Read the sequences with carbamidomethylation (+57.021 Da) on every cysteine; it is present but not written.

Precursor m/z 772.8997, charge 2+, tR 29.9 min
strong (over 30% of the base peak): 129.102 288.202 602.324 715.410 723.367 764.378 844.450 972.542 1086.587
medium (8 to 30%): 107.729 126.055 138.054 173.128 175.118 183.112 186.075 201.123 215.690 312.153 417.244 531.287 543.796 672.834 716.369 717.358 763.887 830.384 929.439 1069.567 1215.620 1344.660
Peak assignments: y1 +R (175.118), y2 +L (288.202), y3 +E (417.244), y4 +N (531.287), y5 +A (602.324), y6 +L (715.410), y7 +E (844.450), y8 +K (972.542), y9 +N (1086.587), y9 2+ (543.796), y10 +E (1215.620), y11 +E (1344.660), y11 2+ (672.834), y12 2+ +T (723.367), b2 +VT (201.123), b7 (830.384), y9-NH3 (1069.567), b2-H2O (183.112), b3-H2O (312.153), a2 (173.128), precursor-H2O 2+ (763.887), precursor-NH3 2+ (764.378)
Likeliest peptide: VTEENKELANELR, near certain
Molecular formula: C64H109N19O25
Precursor error: +0.4 ppm
Matched intensity: 82%
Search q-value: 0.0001
Protein match: Thrombospondin-1 (THBS1, P07996)
Organism: Homo sapiens
Measured neutral mass: 1543.785 Da

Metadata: The sample comes from Homo sapiens. Conditions of this sample: material: depleted plasma; time: baseline; treatment: none (pre-treatment); clinical group: axial spondyloarthritis, non-responder. The peptides come from proteins digested with trypsin. The instrument in this experiment was Q Exactive HF.